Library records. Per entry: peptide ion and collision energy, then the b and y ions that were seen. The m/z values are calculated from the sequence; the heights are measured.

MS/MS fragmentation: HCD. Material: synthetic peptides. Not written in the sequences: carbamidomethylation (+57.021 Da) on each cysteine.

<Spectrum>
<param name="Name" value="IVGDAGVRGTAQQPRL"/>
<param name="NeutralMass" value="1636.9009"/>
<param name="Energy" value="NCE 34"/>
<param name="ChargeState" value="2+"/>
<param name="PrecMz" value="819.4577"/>
<mz_values>213.16 385.21 385.26 513.31 513.79 591.84 627.36 641.37 675.86 684.87 712.41 713.38 753.91 762.92 768.44 813.46 870.48 997.54 1125.60 1253.66</mz_values>
<intensity_values>80 20 80 20 20 20 929 20 10 20 30 30 80 999 40 30 140 20 50 110</intensity_values>
<ann>"b2" "b4" "y3" "y4" "y9++" "y11++" "y12++" "y5" "b14++" "y13++" "y6" "y14++" "b15++" "y15++" "b8" "y7" "y8" "b11" "b12" "b13"</ann>
</Spectrum>

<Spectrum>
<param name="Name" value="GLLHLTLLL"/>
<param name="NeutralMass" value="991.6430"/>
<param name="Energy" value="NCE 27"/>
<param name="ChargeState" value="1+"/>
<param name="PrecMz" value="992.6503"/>
<mz_values>421.26 534.34 635.39 709.46 748.47 861.56</mz_values>
<intensity_values>440 659 589 160 869 999</intensity_values>
<ann>"b4" "b5" "b6" "y6" "b7" "b8"</ann>
</Spectrum>

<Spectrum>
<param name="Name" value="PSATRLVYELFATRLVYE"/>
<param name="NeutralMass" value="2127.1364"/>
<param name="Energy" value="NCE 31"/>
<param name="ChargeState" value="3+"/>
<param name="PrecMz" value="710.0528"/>
<mz_values>148.06 185.09 256.13 257.14 311.12 313.68 363.22 410.19 444.75 499.77 509.27 513.28 556.31 565.81 626.36 639.35 679.38 725.43 780.43 803.44 851.46 859.98 886.49 888.49 909.52 937.01 972.53 991.05 998.53 1016.05 1017.54 1111.61 1130.62 1240.66 1403.72</mz_values>
<intensity_values>260 70 10 20 599 70 180 10 140 20 629 20 10 260 50 30 60 170 260 180 689 330 20 120 999 40 180 240 599 310 509 140 230 60 30</intensity_values>
<ann>"y1" "b2" "b3" "b5++" "y2" "b6++" "b7++" "y3" "b8++" "y8++" "b9++" "b5" "y9++" "b10++" "b6" "b11++" "y5" "b7" "y6" "b14++" "y7" "b15++" "y14++" "b8" "b16++" "y15++" "y16++" "b17++" "y8" "y17++" "b9" "y9" "b10" "y10" "y11"</ann>
</Spectrum>

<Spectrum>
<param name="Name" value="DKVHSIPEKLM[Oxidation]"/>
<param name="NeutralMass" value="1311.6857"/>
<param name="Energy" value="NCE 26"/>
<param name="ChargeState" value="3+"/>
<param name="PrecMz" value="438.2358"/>
<mz_values>166.05 240.63 244.13 279.14 284.15 317.17 340.69 407.23 480.26 485.75 535.29 536.27 567.29 633.33 680.37 746.41 833.44</mz_values>
<intensity_values>30 40 10 20 190 669 270 60 80 20 40 60 210 999 70 20 20</intensity_values>
<ann>"y1" "b4++" "b2" "y2" "b5++" "y5++" "b6++" "y3" "b4" "y8++" "y9++" "y4" "b5" "y5" "b6" "y6" "y7"</ann>
</Spectrum>

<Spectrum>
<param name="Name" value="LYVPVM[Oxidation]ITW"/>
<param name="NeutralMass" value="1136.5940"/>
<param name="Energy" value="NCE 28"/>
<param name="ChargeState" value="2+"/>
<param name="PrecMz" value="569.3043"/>
<mz_values>205.10 277.15 306.14 376.22 419.23 566.26 572.34 719.38 762.39 832.46 861.45 933.51</mz_values>
<intensity_values>669 999 440 140 40 80 50 210 370 170 150 130</intensity_values>
<ann>"y1" "b2" "y2" "b3" "y3" "y4" "b5" "b6" "y6" "b7" "y7" "b8"</ann>
</Spectrum>

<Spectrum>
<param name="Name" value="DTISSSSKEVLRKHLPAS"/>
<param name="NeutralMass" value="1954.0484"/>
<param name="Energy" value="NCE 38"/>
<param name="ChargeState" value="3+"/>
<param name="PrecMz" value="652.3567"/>
<mz_values>106.05 177.09 217.08 274.14 330.17 387.22 417.20 510.82 524.28 639.39 652.38 682.90 716.39 726.42 769.94 808.48 813.45 841.47 869.99 921.56 1020.63 1149.67 1277.77</mz_values>
<intensity_values>120 60 599 999 40 150 30 20 50 30 50 60 20 100 180 60 430 60 120 80 70 90 20</intensity_values>
<ann>"y1" "y2" "b2" "y3" "b3" "y4" "b4" "y9++" "y5" "y11++" "y6" "y12++" "b13++" "y13++" "y14++" "y7" "y15++" "b15++" "y16++" "y8" "y9" "y10" "y11"</ann>
</Spectrum>

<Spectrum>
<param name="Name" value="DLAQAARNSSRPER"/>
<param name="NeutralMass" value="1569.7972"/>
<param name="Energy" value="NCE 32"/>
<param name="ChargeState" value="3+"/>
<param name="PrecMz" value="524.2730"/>
<mz_values>175.12 229.12 300.16 322.68 366.19 401.21 423.21 428.21 499.25 536.78 572.30 585.80 636.33 671.85 698.85</mz_values>
<intensity_values>863 999 272 91 45 363 136 91 45 91 272 227 272 500 545</intensity_values>
<ann>"y1" "b2" "b3" "y5++" "y6++" "y3" "y7++" "b4" "b5" "y9++" "y10++" "b11++" "y11++" "y12++" "b13++"</ann>
</Spectrum>

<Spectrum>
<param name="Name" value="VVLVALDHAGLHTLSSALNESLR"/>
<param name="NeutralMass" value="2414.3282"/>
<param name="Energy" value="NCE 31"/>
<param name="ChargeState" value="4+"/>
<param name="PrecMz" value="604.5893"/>
<mz_values>175.12 199.14 312.23 375.24 504.28 618.32 645.34 663.88 669.02 702.04 731.40 739.74 802.44 853.45 889.47 910.97 967.51 976.51 1003.03 1089.59 1190.64</mz_values>
<intensity_values>275 869 333 290 275 724 87 232 261 391 333 507 232 116 362 261 275 999 927 319 246</intensity_values>
<ann>"y1" "b2" "b3" "y3" "y4" "y5" "y18+++" "b13++" "y19+++" "y20+++" "y6" "y21+++" "y7" "y16++" "y8" "y17++" "y18++" "y9" "y19++" "y10" "y11"</ann>
</Spectrum>

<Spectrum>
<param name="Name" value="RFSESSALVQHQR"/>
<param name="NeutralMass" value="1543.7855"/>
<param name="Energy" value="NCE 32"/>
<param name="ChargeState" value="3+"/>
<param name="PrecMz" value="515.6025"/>
<mz_values>175.12 220.62 284.65 303.18 304.18 334.19 347.66 383.18 390.73 426.25 439.72 440.24 489.26 520.25 568.30 607.28 621.81 667.36 694.32 694.85 765.35 780.45 878.44 938.52 977.51 1105.56</mz_values>
<intensity_values>205 82 55 205 27 178 27 41 96 41 55 534 14 110 972 82 27 766 274 68 999 246 671 27 137 68</intensity_values>
<ann>"y1" "y3++" "y4++" "y2" "b2" "y5++" "b6++" "b7++" "y6++" "y7++" "b8++" "y3" "b9++" "b4" "y4" "b5" "b11++" "y5" "b6" "y12++" "b7" "y6" "b8" "y8" "b9" "b10"</ann>
</Spectrum>

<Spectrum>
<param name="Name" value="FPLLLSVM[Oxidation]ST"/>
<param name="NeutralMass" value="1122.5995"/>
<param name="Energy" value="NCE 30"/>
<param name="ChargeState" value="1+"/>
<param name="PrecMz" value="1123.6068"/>
<mz_values>245.13 354.13 358.21 471.30 584.38 671.41 770.48</mz_values>
<intensity_values>330 260 999 939 689 360 200</intensity_values>
<ann>"b2" "y3" "b3" "b4" "b5" "b6" "b7"</ann>
</Spectrum>

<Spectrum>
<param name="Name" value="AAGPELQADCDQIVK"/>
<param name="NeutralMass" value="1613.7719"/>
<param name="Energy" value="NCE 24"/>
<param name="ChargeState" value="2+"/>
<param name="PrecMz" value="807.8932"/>
<mz_values>143.08 147.11 200.10 246.18 359.27 426.20 487.32 539.28 595.30 602.35 667.34 708.35 736.86 738.38 762.38 772.37 853.41 877.41 948.45 1076.50 1128.46 1189.59 1256.52 1318.63 1369.61 1415.68 1468.67 1472.70</mz_values>
<intensity_values>18 123 35 158 53 123 70 298 18 35 175 648 999 88 123 123 35 263 631 596 35 245 53 53 53 35 53 18</intensity_values>
<ann>"b2" "y1" "b3" "y2" "y3" "b5" "y4" "b6" "y10++" "y5" "b7" "y12++" "y13++" "b8" "y6" "y14++" "b9" "y7" "y8" "y9" "b11" "y10" "b12" "y11" "b13" "y12" "b14" "y13"</ann>
</Spectrum>

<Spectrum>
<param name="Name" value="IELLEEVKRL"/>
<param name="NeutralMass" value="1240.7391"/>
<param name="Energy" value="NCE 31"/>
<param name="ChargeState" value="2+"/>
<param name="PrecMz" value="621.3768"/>
<mz_values>243.13 288.20 356.22 387.23 416.30 443.77 469.30 500.31 515.37 555.83 564.83 598.34 644.41 727.39 773.45 886.54 999.62 1110.65 1128.66</mz_values>
<intensity_values>999 70 350 40 80 200 30 679 120 130 340 30 290 10 739 599 789 30 150</intensity_values>
<ann>"b2" "y2" "b3" "y6++" "y3" "y7++" "b4" "y8++" "y4" "b9++" "y9++" "b5" "y5" "b6" "y6" "y7" "y8" "b9" "y9"</ann>
</Spectrum>